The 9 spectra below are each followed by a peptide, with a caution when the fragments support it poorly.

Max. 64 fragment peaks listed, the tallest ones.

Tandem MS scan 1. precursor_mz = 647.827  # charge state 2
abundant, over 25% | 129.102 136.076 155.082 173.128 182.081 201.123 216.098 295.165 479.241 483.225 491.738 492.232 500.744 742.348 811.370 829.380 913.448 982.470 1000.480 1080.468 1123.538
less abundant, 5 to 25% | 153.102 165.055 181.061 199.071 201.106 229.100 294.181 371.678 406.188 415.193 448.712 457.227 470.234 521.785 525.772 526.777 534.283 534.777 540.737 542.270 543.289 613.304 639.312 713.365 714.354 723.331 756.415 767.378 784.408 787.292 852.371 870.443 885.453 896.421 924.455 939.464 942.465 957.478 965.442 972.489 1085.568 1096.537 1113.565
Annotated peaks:
| m/z | ion |
|---|---|
| 982.470 | b9-H2O |
| 1123.538 | y10 |
| 1000.480 | b9 |
| 182.081 | y1 |
| 913.448 | b8 |
| 492.232 | b9-NH3(2+) |
| 295.165 | y2 |
| 136.076 | imm. Y |
| 491.738 | b9-H2O(2+) |
| 500.744 | b9(2+) |
| 1113.565 | b10 |
| 852.371 | y8-H2O |
| 1085.568 | a10 |
| 896.421 | b8-NH3 |
| 784.408 | b7 |
| 613.304 | PRSSNA internal |
| 972.489 | a9 |
| 457.227 | b8(2+) |
| 885.453 | a8 |
| 713.365 | b6 |
| 756.415 | a7 |
| 1096.537 | b10-NH3 |
| 542.270 | PRSSN internal |
| 448.712 | b8-NH3(2+) |
| 767.378 | b7-NH3 |
| 639.312 | precursor-NH3(2+) |
Candidate: (carb)-KPRSSNAESLY
Estimated probability: 70%
Runners-up: K(carb)PRSSNAESLY 15%; something else 15%
Organism: Trichoplusia ni | Neutral mass: 1293.639 Da

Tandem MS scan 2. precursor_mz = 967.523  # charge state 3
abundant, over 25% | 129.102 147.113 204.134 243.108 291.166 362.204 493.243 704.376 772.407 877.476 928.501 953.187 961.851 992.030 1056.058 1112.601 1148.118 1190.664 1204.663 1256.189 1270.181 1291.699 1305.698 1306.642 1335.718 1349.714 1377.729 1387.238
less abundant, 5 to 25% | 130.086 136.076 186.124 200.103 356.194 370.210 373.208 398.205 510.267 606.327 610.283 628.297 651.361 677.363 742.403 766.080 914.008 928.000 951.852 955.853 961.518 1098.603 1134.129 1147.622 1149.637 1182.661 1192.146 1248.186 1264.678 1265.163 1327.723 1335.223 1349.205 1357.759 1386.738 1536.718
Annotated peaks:
| m/z | ion |
|---|---|
| 1148.118 | b20(2+) |
| 291.166 | y3 |
| 1056.058 | b18(2+) |
| 1204.663 | b21(2+) |
| 1270.181 | b22(2+) |
| 961.851 | precursor-NH3(3+) |
| 204.134 | y2 |
| 1305.698 | b23(2+) |
| 362.204 | y4 |
| 1349.714 | b24(2+) iso1 |
| 129.102 | y1-H2O |
| 1112.601 | b19(2+) |
| 493.243 | y5 |
| 147.113 | y1 |
| 992.030 | b17(2+) |
| 243.108 | b2 |
| 877.476 | b15(2+) |
| 772.407 | b13(2+) |
| 928.501 | b16(2+) iso1 |
| 1377.729 | b25(2+) |
| 130.086 | y1-NH3 |
| 677.363 | y7 |
| 1349.205 | b24(2+) |
| 961.518 | precursor-H2O(3+) |
| 928.000 | b16(2+) |
| 606.327 | y6 |
| 186.124 | y2-H2O |
| 651.361 | b11(2+) |
| 1357.759 | y13 |
| 356.194 | b3 |
| 1264.678 | y23-NH3(2+) |
| 1147.622 | y11 |
| 370.210 | QQI internal |
| 510.267 | b5-H2O |
| 136.076 | imm. Y |
Candidate: (carb)-AQITAYRNLARNQPLTQQIALMASGK
Estimated probability: 65%
Runners-up: something else 35%
Neutral mass: 2899.547 Da

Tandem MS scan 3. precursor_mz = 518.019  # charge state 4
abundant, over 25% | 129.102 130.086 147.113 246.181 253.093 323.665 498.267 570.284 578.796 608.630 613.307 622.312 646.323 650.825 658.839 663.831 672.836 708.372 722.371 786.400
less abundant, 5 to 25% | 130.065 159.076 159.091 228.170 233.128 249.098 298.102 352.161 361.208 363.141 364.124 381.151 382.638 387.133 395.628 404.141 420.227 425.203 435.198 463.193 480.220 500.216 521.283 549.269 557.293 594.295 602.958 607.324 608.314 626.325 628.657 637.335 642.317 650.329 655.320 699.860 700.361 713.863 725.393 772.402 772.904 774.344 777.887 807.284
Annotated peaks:
| m/z | ion |
|---|---|
| 578.796 | b9(2+) |
| 672.836 | b11(2+) |
| 147.113 | y1 |
| 246.181 | y2 |
| 608.630 | b15(3+) |
| 129.102 | y1-H2O |
| 253.093 | HD internal |
| 622.312 | b10(2+) |
| 663.831 | b11-H2O(2+) |
| 498.267 | y4 |
| 786.400 | b13(2+) |
| 130.086 | y1-NH3 |
| 722.371 | b12(2+) |
| 570.284 | b14(3+) |
| 708.372 | y6-NH3 |
| 613.307 | b10-H2O(2+) |
| 626.325 | y5 |
| 608.314 | y5-H2O |
| 361.208 | y3 |
| 725.393 | y6 |
| 777.887 | b13-NH3(2+) |
| 521.283 | b8(2+) |
| 381.151 | QHD internal |
| 549.269 | y10-H2O(2+) |
| 480.220 | VQHD internal |
| 713.863 | b12-NH3(2+) |
| 352.161 | HDV internal |
| 228.170 | y2-H2O |
| 159.091 | imm. W |
Candidate: (carb)-RLIGREWSDSTVQHDVK
Estimated probability: 65%
Runners-up: something else 35%
Neutral mass: 2068.047 Da

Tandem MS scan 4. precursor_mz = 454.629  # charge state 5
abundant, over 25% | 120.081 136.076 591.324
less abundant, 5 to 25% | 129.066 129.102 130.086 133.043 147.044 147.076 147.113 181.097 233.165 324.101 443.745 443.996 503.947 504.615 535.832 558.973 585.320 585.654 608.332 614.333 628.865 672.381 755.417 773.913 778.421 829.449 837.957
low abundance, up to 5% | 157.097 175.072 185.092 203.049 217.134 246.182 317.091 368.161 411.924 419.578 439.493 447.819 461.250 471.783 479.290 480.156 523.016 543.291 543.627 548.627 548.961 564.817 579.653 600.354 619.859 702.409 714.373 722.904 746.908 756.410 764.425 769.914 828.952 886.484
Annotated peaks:
| m/z | ion |
|---|---|
| 136.076 | imm. Y |
| 120.081 | imm. F |
| 591.324 | y15(3+) |
| 837.957 | y14(2+) |
| 628.865 | y10(2+) |
| 672.381 | y11(2+) |
| 147.113 | y1 |
| 147.076 | y2-NH3(2+) |
| 535.832 | y8(2+) |
| 133.043 | imm. C(cam) |
| 558.973 | y14(3+) |
| 129.102 | y1-H2O |
| 324.101 | b2 |
| 829.449 | y14-NH3(2+) |
| 130.086 | y1-NH3 |
| 755.417 | y13-H2O(2+) |
| 886.484 | y15(2+) |
| 600.354 | y9(2+) |
| 175.072 | SS internal |
| 828.952 | y14-H2O(2+) |
| 157.097 | SP-CO internal |
| 702.409 | y5 |
| 764.425 | y13(2+) |
| 722.904 | y12(2+) |
| 479.290 | y7(2+) |
| 480.156 | b4-H2O |
| 619.859 | y10-H2O(2+) |
| 419.578 | y10(3+) |
| 185.092 | SP internal |
Candidate: YC(cam)SSPFT(-h2o)TSGELVRHVRYK
Estimated probability: 80%
Runners-up: YC(cam)SSPFTT(-h2o)SGELVRHVRYK 5%
Organism: Trichoplusia ni | Neutral mass: 2268.109 Da

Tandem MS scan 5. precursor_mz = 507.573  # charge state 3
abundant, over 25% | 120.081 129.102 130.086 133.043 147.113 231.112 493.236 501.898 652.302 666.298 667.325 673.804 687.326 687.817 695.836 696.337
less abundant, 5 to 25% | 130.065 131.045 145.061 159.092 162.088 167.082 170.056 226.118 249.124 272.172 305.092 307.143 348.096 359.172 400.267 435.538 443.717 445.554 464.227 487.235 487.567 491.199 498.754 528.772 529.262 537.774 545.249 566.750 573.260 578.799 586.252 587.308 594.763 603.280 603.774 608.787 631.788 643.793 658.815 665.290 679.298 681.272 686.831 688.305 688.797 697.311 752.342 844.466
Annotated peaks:
| m/z | ion |
|---|---|
| 696.337 | y12(2+) iso1 |
| 695.836 | y12(2+) |
| 129.102 | y1-H2O |
| 130.086 | y1-NH3 |
| 147.113 | y1 |
| 501.898 | precursor-NH3(3+) |
| 667.325 | y11(2+) |
| 687.326 | y12-NH3(2+) |
| 133.043 | imm. C(cam) |
| 131.045 | b1 |
| 537.774 | y9(2+) |
| 594.763 | b11(2+) |
| 159.092 | imm. W |
| 587.308 | y10(2+) |
| 529.262 | y9-NH3(2+) |
| 686.831 | y12-H2O(2+) |
| 578.799 | y10-NH3(2+) |
| 658.815 | y11-NH3(2+) |
| 464.227 | y12(3+) |
| 586.252 | b11-NH3(2+) |
| 170.056 | b2-H2O |
| 528.772 | y9-H2O(2+) |
| 348.096 | b3 |
Candidate: (carb)-SGC(cam)VGGRREEGWK
Estimated probability: 90%
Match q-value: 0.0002 | Organism: Trichoplusia ni | Neutral mass: 1519.697 Da | Stretches of unproven order: G5-G11

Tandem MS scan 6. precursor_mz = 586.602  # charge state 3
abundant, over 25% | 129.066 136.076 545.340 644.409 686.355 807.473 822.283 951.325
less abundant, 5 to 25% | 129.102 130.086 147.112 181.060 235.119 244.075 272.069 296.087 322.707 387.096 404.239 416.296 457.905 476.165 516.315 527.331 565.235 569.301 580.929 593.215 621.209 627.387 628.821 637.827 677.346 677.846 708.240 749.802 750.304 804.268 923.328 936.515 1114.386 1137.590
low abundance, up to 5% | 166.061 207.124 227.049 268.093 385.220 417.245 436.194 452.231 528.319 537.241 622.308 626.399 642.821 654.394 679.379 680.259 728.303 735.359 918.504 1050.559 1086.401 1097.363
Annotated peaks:
| m/z | ion |
|---|---|
| 136.076 | imm. Y |
| 644.409 | y5 |
| 545.340 | y4 |
| 951.325 | b8 |
| 807.473 | y6 |
| 686.355 | y11(2+) |
| 822.283 | b7 |
| 272.069 | b2 |
| 244.075 | a2 |
| 235.119 | PH internal |
| 565.235 | PHSNE internal |
| 637.827 | y10(2+) |
| 1137.590 | y9 |
| 677.846 | y11-NH3(2+) |
| 1114.386 | b9 |
| 387.096 | b3 |
| 457.905 | y11(3+) |
| 404.239 | y6(2+) |
| 476.165 | b8(2+) |
| 416.296 | y3 |
| 677.346 | y11-H2O(2+) |
| 621.209 | b5 |
| 804.268 | b7-H2O |
| 322.707 | y5(2+) |
| 593.215 | a5 |
| 147.112 | y1 |
| 129.102 | y1-H2O |
| 580.929 | precursor-NH3(3+) |
| 750.304 | b12(2+) iso1 |
| 749.802 | b12(2+) |
| 628.821 | y10-H2O(2+) |
| 923.328 | a8 |
| 130.086 | y1-NH3 |
| 708.240 | b6 |
| 936.515 | y7 |
| 569.301 | y9(2+) |
| 627.387 | y5-NH3 |
| 527.331 | y4-H2O |
| 207.124 | PH-CO internal |
| 436.194 | PHSN internal |
| 528.319 | y4-NH3 |
| 1050.559 | y8 |
| 728.303 | PHSNEY internal |
| 385.220 | VER internal |
| 1097.363 | b9-NH3 |
| 918.504 | y7-H2O |
| 735.359 | y12-NH3(2+) |
| 626.399 | y5-H2O |
| 1086.401 | a9 |
Candidate: (pyro)-EC(cam)DPHSNEYVERLK
Estimated probability: 75%
Runners-up: something else 25%
Neutral mass: 1756.784 Da

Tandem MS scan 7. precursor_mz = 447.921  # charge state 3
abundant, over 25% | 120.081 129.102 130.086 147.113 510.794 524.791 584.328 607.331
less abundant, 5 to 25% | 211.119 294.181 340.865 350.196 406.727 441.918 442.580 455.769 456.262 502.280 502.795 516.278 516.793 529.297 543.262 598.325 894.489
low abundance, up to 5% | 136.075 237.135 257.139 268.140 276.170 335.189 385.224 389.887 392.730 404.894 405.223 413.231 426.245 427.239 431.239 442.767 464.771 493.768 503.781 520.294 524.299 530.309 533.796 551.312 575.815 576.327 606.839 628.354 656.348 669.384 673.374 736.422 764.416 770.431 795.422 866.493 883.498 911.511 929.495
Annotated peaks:
| m/z | ion |
|---|---|
| 524.791 | b9(2+) |
| 120.081 | imm. F |
| 129.102 | y1-H2O |
| 147.113 | y1 |
| 130.086 | y1-NH3 |
| 406.727 | b7(2+) |
| 598.325 | b10(2+) |
| 294.181 | y2 |
| 441.918 | precursor-H2O(3+) |
| 456.262 | b8(2+) |
| 894.489 | b8-NH3 |
| 516.278 | b9-NH3(2+) |
| 529.297 | y9(2+) |
| 543.262 | b5 |
| 795.422 | b7-NH3 |
| 276.170 | y2-H2O |
| 911.511 | b8 |
| 413.231 | y3-H2O |
| 237.135 | VH internal |
| 431.239 | y3 |
| 656.348 | b6 |
| 669.384 | y5-NH3 |
| 530.309 | y4 |
| 268.140 | b2-NH3 |
| 520.294 | y9-H2O(2+) |
| 628.354 | a6 |
Candidate: (cam)-ARGSNLRVHFK
Estimated probability: 45%
Runners-up: something else 55%
Neutral mass: 1340.741 Da

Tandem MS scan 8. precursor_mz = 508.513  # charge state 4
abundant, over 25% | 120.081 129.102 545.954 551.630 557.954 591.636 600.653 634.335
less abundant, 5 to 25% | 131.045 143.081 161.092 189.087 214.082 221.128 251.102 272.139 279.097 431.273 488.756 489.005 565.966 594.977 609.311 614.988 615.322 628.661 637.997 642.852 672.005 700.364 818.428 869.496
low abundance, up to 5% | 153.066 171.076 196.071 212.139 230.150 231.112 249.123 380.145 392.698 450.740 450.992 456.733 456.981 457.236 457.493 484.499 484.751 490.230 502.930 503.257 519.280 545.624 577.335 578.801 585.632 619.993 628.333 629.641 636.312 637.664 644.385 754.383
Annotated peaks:
| m/z | ion |
|---|---|
| 551.630 | y13(3+) |
| 600.653 | y14(3+) |
| 634.335 | y15(3+) |
| 120.081 | imm. F |
| 129.102 | y1-H2O |
| 131.045 | b1 |
| 642.852 | y10(2+) |
| 221.128 | TF-CO internal |
| 214.082 | b2-H2O |
| 818.428 | y13-NH3(2+) |
| 700.364 | y11(2+) |
| 431.273 | y3 |
| 869.496 | y7 |
| 577.335 | y9(2+) |
| 519.280 | y12(3+) |
| 231.112 | TF-H2O internal |
| 450.992 | y14(4+) iso1 |
| 450.740 | y14(4+) |
| 644.385 | y5 |
| 249.123 | TF internal |
Candidate: (carb)-STFPRDMQRPQNVQRK
Estimated probability: 55%
Runners-up: something else 45%
Neutral mass: 2030.023 Da

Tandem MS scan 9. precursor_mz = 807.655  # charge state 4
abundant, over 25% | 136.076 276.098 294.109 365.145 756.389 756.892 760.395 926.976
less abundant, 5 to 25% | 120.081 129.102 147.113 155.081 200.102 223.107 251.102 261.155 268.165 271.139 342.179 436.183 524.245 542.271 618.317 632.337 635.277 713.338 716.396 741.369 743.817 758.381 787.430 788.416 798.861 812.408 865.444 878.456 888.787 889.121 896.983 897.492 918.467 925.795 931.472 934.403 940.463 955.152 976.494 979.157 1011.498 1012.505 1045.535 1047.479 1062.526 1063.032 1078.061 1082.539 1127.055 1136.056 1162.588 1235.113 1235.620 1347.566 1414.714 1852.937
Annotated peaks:
| m/z | ion |
|---|---|
| 926.976 | y17(2+) |
| 136.076 | imm. Y |
| 365.145 | b3 |
| 276.098 | b2-H2O |
| 756.892 | y14(2+) iso1 |
| 294.109 | b2 |
| 756.389 | y14(2+) |
| 716.396 | y7 |
| 129.102 | y1-H2O |
| 436.183 | b4 |
| 889.121 | y25(3+) iso1 |
| 261.155 | y2 |
| 120.081 | imm. F |
| 147.113 | y1 |
| 878.456 | y16(2+) |
| 955.152 | y27(3+) |
| 342.179 | PPF internal |
| 918.467 | y17-NH3(2+) |
| 200.102 | AQ internal |
| 931.472 | y26(3+) |
| 271.139 | AAQ internal |
| 618.317 | y17(3+) |
| 888.787 | y25(3+) |
| 635.277 | b6 |
| 1162.588 | y11-H2O |
| 1852.937 | y17 |
| 1414.714 | y13 |
| 787.430 | y8 |
Candidate: (carb)-SYAAQAAQAAYHVPPFPPHQQHAPATSVNK
Estimated probability: 40%
Runners-up: something else 60%
Neutral mass: 3226.591 Da

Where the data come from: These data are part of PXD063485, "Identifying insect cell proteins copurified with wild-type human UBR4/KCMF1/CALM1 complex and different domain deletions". Taxon: Trichoplusia ni. Conditions of this sample: strain: High Five cells; material: purified recombinant human UBR4/KCMF1/CALM1 complex with copurified insect proteins; extract: HisTrap affinity and size-exclusion purification. Digest: trypsin. Peptides were fragmented with HCD and the spectra were recorded on Orbitrap Exploris 480.